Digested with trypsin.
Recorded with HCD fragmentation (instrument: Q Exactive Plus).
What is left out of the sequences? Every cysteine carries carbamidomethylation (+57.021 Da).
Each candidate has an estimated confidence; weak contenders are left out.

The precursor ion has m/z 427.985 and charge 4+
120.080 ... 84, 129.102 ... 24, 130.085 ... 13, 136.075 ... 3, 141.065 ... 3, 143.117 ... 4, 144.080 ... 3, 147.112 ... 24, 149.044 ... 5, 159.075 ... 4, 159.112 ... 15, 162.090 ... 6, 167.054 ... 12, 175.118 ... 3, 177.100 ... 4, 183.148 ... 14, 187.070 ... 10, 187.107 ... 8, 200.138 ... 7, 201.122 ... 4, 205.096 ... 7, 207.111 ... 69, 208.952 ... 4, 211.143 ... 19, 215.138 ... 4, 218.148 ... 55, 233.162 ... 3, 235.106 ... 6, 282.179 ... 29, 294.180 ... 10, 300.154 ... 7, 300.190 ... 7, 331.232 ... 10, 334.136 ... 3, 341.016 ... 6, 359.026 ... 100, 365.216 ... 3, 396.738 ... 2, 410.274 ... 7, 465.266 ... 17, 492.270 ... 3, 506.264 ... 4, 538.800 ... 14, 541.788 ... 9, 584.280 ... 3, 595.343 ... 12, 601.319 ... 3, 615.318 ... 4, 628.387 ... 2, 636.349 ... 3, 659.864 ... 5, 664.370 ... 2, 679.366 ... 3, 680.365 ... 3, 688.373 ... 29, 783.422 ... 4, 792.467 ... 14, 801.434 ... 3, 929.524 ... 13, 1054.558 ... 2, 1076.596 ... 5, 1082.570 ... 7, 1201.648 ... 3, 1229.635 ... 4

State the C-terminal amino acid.
Lysine, written K.

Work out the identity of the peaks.
y1 +K	147.112
y2 +F	294.180
y3 +A	365.216
y7	792.467
y7^2	396.738
y8 +H	929.524
y8^2	465.266
y9 +F	1076.596
y9^2	538.800
y10^2 +L	595.343
y11^2 +E	659.864
y12^2 +G	688.373
b2 +VS	187.107
y1-H2O	129.102
y1-NH3	130.085
y12-H2O^2	679.366
a2	159.112
int(GEL)	300.154
int(FGE)	334.136
imm(F)	120.080

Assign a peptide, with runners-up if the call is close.
VSFGELFHGRTLAFK (high)

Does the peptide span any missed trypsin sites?
The enzyme failed to cut after R10, giving a count of 1.